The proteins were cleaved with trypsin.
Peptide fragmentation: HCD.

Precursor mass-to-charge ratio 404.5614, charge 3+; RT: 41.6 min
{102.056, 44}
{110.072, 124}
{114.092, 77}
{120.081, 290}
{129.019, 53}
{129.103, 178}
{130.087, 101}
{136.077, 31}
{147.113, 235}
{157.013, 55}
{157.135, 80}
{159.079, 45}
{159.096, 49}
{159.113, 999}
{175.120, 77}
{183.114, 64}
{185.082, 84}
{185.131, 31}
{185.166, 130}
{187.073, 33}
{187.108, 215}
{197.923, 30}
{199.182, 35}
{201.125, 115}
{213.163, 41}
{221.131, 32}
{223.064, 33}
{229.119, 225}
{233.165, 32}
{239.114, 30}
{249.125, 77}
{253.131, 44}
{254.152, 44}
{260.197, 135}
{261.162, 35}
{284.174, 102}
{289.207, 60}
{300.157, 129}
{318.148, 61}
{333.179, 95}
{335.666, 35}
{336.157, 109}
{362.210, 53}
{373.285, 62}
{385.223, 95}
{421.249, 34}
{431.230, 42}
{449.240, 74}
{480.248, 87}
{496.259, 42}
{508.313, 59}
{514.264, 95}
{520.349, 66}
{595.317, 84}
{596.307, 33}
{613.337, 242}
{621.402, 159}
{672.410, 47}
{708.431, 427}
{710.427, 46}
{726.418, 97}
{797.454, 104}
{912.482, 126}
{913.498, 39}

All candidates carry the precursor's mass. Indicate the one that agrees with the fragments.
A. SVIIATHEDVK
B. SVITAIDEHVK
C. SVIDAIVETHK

The answer is C. Count the b and y ions that match: 3 for A, 3 for B and 9 for C.

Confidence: 99%
Peaks accounted for: imm. E 102.056 | imm. H 110.072 | y1-H2O 129.103 | y1-NH3 130.087 | y1 147.113 | internal AI-CO 157.135 | internal DA-CO 159.079 | a2 159.113 | internal AI 185.131 | internal DA 187.073 | b2 187.108 | internal ID-CO 201.125 | internal ID 229.119 | internal TH 239.114 | y4-NH3^2+ 249.125 | y2 284.174 | internal IDA 300.157 | y3 385.223 | y4-H2O 496.259 | y4 514.264 | y5-H2O 595.317 | y5-NH3 596.307 | y5 613.337 | y6 726.418 | y7 797.454 | y8 912.482